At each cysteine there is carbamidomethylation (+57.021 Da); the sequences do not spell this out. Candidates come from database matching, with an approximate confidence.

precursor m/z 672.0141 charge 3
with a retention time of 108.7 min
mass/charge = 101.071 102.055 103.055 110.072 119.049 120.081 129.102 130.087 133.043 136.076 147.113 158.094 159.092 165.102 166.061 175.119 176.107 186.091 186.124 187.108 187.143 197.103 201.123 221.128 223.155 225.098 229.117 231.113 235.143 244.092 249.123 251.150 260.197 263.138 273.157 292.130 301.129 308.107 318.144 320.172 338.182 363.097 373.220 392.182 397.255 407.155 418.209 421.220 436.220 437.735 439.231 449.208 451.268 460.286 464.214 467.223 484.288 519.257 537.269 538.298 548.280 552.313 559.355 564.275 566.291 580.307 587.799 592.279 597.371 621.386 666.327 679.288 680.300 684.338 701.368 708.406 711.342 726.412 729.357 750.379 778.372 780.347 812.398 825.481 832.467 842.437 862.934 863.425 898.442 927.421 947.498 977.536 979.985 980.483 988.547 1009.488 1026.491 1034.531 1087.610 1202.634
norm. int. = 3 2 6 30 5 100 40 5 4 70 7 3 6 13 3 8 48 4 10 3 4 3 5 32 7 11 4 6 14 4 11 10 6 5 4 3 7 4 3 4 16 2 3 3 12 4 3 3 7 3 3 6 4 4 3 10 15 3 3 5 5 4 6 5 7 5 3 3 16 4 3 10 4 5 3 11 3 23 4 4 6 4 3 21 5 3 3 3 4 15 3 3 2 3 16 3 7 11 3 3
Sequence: FTSGKYQDVYVELSHIK
Chance of being right: 0.99
Not ruled out: none in contention
Modifications: none | Elemental formula: C93H140N22O28 | Bonds covered: 12 of 16 | Precursor neutral mass: 2013.020 Da | Stretches of unproven order: F1-T2, S3-Y6
Marked peaks:
  147.113 y_1
  260.197 y_2
  397.255 y_3
  484.288 y_4
  597.371 y_5
  726.412 y_6
  825.481 y_7
  988.547 y_8
  1087.610 y_9
  1202.634 y_10
  249.123 b_2
  684.338 b_6
  812.398 b_7
  927.421 b_8
  464.214 b_8++
  1026.491 b_9
  129.102 y_1-H2O
  130.087 y_1-NH3
  708.406 y_6-H2O
  231.113 b_2-H2O
  318.144 b_3-H2O
  221.128 a_2
  186.124 internal-GK
  197.103 internal-SH-CO
  201.123 internal-LS
  223.155 internal-HI-CO
  225.098 internal-SH
  229.117 internal-VE
  235.143 internal-VY-CO
  244.092 internal-QD
  251.150 internal-HI
  263.138 internal-VY
  273.157 internal-SGK
  292.130 internal-YQ
  320.172 internal-LSH-H2O
  338.182 internal-LSH
  392.182 internal-YVE
  407.155 internal-YQD
  436.220 internal-SGKY
  451.268 internal-LSHI
  467.223 internal-ELSH
  101.071 imm. Q
  102.055 imm. E
  110.072 imm. H
  120.081 imm. F
  136.076 imm. Y

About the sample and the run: The sample was sourced from Homo sapiens. Sample details: material: primary fibroblasts; treatment: untreated control; extract: nuclear protein fraction; method: LC-MS/MS Q Exactive, data-dependent, label-free. Enzyme: trypsin. Acquired with HCD fragmentation.